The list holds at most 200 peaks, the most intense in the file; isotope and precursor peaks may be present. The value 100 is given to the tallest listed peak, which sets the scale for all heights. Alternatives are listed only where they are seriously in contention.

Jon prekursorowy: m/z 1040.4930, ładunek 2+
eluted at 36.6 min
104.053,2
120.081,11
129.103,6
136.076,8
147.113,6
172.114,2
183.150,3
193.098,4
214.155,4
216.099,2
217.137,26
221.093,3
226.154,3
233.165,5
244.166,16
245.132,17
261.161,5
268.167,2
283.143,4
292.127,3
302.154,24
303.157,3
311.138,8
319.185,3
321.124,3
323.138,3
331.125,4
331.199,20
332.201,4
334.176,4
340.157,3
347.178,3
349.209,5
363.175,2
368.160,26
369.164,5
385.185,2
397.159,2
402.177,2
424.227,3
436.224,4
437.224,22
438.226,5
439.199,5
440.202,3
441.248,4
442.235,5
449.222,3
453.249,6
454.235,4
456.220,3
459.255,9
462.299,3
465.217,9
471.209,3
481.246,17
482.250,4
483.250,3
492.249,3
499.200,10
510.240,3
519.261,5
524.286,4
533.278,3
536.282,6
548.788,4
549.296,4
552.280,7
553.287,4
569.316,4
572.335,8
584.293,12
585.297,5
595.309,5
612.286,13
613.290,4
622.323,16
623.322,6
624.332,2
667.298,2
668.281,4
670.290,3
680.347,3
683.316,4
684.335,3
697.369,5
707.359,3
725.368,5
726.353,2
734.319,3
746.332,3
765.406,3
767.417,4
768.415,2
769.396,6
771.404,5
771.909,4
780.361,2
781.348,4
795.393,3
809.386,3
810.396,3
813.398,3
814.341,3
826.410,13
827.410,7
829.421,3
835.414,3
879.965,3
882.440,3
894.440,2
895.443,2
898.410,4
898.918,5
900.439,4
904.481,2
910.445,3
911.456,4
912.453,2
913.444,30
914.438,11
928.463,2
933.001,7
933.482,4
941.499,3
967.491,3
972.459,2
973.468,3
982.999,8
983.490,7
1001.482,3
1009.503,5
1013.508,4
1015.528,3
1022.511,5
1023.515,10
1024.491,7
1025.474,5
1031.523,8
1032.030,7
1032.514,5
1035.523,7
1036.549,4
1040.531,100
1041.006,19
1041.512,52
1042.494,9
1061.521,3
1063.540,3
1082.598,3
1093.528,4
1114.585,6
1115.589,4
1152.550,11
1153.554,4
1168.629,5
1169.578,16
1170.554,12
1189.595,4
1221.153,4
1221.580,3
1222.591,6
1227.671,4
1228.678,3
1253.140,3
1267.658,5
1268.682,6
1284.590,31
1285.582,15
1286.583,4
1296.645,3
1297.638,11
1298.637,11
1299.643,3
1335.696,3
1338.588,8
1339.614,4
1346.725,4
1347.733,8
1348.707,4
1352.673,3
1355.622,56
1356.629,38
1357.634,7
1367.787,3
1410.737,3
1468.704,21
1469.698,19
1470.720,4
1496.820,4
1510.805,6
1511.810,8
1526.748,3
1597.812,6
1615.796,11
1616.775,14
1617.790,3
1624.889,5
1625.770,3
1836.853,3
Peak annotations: 104.053 M immonium, 120.081 F immonium, 129.103 y1-H2O, 136.076 Y immonium, 147.113 y1, 193.098 internal GY-CO, 216.099 internal QS, 217.137 a2, 221.093 internal GY, 226.154 y2-H2O, 233.165 internal FI-CO, 244.166 y2, 245.132 b2, 261.161 internal FI, 283.143 internal YF-CO, 302.154 b3, 303.157 b3 M+1, 311.138 internal YF, 331.199 y3, 332.201 internal FIA, 334.176 internal IGY, 368.160 internal GYF, 369.164 internal GYF M+1, 424.227 internal YFI, 437.224 a4, 438.226 a4 M+1, 439.199 internal FYQ, 440.202 internal FYQ M+1, 441.248 y4-H2O, 442.235 y4-NH3, 459.255 y4, 465.217 b4, 481.246 internal IGYF, 482.250 internal IGYF M+1, 584.293 a5, 585.297 a5 M+1, 612.286 b5, 613.290 b5 M+1, 622.323 y5, 623.322 y5 M+1, 707.359 b6-H2O, 725.368 b6, 726.353 y13-NH3++, 769.396 y6, 809.386 y7-NH3, 810.396 y7-NH3 M+1, 826.410 y7, 827.410 y7 M+1, 913.444 y8, 1024.491 y9-NH3, 1152.550 y10-NH3, 1153.554 y10-NH3 M+1, 1169.578 y10, 1284.590 y11, 1338.588 y12-NH3, 1355.622 y12, 1356.629 y12 M+1, 1357.634 y12 M+2, 1468.704 y13, 1469.698 y13 M+1, 1615.796 y14, 1836.853 b16
Ranking:
- MIGYFIADQQSGFYQSPK, probability 90%
Mods: none; Chemical formula: C96H138N22O28S; Theoretical neutral mass: 2078.9772 Da; Intensity explained: 47%; Protein match: Transcription-repair-coupling factor (mfd, F0RBE1); Protein's organism: Cellulophaga lytica; Neutral mass: 2078.971 Da; Order not shown by the fragments: M1-I2

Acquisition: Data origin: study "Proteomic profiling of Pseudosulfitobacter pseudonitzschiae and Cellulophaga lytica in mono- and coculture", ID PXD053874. The study's record names Cellulophaga lytica and Pseudosulfitobacter pseudonitzschiae. The protein sample was treated with trypsin for digestion. MS2 spectra: HCD, acquired on Orbitrap Exploris 480.